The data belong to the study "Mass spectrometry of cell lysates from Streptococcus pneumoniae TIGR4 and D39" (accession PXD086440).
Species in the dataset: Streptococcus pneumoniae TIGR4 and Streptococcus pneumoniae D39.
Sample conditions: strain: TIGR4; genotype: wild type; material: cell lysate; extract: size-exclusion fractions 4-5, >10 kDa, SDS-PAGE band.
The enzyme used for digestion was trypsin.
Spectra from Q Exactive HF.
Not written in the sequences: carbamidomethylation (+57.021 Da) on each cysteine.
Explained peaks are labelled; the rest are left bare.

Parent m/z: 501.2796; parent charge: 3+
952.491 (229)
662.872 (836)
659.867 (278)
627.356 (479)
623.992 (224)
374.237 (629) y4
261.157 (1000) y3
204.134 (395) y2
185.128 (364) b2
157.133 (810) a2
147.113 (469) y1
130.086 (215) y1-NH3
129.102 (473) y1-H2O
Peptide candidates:
- LAGMRPIM[+15.9949]LELGGK, probability 60%
- LAGM[+15.9949]RPIMLELGGK, probability 30%
Protein match: NADP-dependent glyceraldehyde-3-phosphate dehydrogenase (gapN, A0A0H2ZNN4)
Location: 240-253
Taxon: Streptococcus pneumoniae
Observed mass: 1500.817 Da